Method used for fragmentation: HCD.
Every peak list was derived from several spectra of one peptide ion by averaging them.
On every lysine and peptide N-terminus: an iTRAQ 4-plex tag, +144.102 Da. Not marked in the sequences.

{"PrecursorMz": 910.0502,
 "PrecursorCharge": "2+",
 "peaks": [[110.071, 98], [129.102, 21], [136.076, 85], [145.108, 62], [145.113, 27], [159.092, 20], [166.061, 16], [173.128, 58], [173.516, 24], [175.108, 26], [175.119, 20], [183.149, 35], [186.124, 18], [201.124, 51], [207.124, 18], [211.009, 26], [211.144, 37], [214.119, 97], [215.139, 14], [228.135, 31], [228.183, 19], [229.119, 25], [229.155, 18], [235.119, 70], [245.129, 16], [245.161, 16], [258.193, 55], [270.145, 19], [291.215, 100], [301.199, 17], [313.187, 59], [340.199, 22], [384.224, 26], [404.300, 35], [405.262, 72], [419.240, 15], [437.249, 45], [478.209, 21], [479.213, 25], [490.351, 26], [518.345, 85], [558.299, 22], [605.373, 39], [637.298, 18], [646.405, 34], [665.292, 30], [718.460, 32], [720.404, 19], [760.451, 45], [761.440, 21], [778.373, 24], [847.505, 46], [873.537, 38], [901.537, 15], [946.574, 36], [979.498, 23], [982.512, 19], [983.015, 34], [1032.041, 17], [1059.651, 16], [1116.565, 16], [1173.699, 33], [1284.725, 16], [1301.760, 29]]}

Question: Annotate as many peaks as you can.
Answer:
y1: 291.215
b3: 518.345
b2: 405.262
tag ion: 145.108
b1: 258.193
y6: 847.505
b5: 760.451
y4: 605.373
b6: 873.537
y7: 946.574
y2: 404.300
b4: 646.405
y9: 1173.699
y5: 718.460
b10: 1301.760
a3: 490.351
b10-NH3: 1284.725
y8: 1059.651
prec-NH3++: 901.537

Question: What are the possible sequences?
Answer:
- IFIQNLVELSNIK | near certain

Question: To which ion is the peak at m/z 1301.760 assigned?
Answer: mz=1301.760; ion=b10; description=the first 10 residues (IFIQNLVELS), charge 1+

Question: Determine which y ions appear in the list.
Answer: y1, y2, y4, y5, y6, y7, y8 and y9.

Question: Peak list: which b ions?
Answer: b1, b2, b3, b4, b5, b6 and b10.